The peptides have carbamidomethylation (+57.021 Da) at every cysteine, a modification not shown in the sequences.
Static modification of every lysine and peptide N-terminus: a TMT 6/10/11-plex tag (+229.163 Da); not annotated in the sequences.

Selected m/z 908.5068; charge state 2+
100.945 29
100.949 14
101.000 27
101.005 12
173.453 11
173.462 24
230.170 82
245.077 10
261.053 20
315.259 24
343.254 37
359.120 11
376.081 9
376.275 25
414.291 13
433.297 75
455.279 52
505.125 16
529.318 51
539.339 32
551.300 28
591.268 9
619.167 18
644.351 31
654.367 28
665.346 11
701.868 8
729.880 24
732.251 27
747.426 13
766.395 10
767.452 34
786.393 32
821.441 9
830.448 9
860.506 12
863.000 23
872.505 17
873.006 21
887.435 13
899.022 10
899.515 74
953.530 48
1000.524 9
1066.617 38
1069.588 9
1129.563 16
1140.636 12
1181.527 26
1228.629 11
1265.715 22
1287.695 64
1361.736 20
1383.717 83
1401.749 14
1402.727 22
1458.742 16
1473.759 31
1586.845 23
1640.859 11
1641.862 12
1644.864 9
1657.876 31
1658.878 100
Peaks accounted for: 376.275 y1 | 433.297 y2 | 1069.588 y7 | 1140.636 y8 | 1287.695 y9 | 644.351 y9(2+) | 1402.727 y10 | 701.868 y10(2+) | 1473.759 y11 | 343.254 b1 | 414.291 b2 | 529.318 b3 | 747.426 b5 | 860.506 b6 | 1383.717 b10 | 315.259 a1 | 230.170 whole tag
ID: LADFALLCLDGK, carrying a sodium ion in place of a proton (+21.982 Da) at an undetermined site
Confidence: good, 90%
Taxon: Homo sapiens

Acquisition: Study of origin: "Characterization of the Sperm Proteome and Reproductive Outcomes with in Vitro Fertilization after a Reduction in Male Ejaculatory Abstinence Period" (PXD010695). The biological material was derived from Homo sapiens. Sample details: material: sperm from semen; clinical group: normal. Digestion protease: trypsin. Acquisition: HCD on Orbitrap Fusion.